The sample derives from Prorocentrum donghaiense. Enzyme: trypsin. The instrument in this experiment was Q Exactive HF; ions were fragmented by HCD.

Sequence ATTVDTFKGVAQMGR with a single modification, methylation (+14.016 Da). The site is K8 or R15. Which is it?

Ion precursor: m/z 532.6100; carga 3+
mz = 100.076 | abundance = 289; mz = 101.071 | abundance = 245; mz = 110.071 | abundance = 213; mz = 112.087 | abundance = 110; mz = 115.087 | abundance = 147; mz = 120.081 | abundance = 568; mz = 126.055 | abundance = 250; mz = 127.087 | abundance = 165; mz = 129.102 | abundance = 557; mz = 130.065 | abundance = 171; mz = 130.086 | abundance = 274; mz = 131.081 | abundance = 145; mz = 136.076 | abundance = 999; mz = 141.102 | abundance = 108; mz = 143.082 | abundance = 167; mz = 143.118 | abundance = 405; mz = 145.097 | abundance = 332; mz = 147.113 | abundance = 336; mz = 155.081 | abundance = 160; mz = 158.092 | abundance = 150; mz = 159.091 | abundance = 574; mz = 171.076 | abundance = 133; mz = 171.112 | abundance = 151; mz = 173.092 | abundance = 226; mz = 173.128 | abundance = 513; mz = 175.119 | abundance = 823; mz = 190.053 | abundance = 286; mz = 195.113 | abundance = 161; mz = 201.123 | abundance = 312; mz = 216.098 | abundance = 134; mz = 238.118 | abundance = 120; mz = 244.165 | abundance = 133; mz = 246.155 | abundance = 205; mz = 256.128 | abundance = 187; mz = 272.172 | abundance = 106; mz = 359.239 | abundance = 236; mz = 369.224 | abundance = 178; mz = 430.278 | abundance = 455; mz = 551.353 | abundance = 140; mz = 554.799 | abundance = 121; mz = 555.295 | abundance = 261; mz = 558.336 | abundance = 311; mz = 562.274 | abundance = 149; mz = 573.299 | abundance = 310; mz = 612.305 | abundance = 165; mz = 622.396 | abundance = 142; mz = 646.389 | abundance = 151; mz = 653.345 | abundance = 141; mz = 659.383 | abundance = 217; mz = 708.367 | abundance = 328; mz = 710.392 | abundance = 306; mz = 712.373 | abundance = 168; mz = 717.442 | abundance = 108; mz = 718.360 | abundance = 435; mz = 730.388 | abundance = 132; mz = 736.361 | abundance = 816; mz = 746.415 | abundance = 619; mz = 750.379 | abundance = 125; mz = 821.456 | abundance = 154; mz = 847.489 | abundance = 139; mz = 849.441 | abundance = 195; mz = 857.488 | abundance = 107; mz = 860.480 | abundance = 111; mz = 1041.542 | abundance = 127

With the modification at K8, the peptide reads ATTVDTFK[Methyl]GVAQMGR. The modification must be on K8, not on R15, to fit y1 at 175.119, y5 at 562.274 and y7 at 718.360.

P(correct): 0.90
Fragment annotation: 101.071 -> imm Q, 112.087 -> imm R-NH3, 120.081 -> imm F, 145.097 -> a2, 155.081 -> b2-H2O, 158.092 -> y1-NH3, 173.092 -> b2, 175.119 -> y1, 256.128 -> b3-H2O, 554.799 -> y10²⁺, 562.274 -> y5, 612.305 -> y11²⁺, 653.345 -> y12-NH3²⁺, 712.373 -> y13²⁺, 718.360 -> y7, 736.361 -> b7, 860.480 -> y8